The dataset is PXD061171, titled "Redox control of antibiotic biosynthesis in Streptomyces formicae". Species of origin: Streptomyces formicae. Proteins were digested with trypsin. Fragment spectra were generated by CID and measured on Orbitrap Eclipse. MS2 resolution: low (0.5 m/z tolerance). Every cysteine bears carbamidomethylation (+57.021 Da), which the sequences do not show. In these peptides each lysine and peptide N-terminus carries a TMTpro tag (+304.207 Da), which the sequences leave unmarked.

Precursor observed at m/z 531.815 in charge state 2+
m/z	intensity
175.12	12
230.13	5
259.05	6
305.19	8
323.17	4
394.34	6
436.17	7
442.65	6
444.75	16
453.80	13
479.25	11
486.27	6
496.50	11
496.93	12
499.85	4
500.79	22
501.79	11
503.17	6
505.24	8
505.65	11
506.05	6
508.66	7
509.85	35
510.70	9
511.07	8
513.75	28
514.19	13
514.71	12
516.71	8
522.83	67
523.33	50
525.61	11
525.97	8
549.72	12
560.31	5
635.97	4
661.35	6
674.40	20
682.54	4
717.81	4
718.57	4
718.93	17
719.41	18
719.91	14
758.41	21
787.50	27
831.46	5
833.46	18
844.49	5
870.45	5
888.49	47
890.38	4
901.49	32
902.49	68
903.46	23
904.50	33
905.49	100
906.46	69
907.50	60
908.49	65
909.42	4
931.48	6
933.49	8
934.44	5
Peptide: PGTNLTR (near certain, 98%)
PTMs: only the fixed ones | Formula: C39[13C]7H80N12[15N]2O14 | Matched intensity: 17% | Backbone bonds with an ion: 5 of 6 | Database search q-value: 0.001 | Precursor neutral mass: 1061.615 Da | Residues whose order the peaks leave open: G2-T3
Identified fragments:
m/z 175.12: y1
m/z 486.27: y4-NH3
m/z 503.17: y4
m/z 522.83: precursor-H2O^2
m/z 560.31: b3
m/z 661.35: y6
m/z 674.40: b4
m/z 787.50: b5
m/z 870.45: b6-H2O
m/z 888.49: b6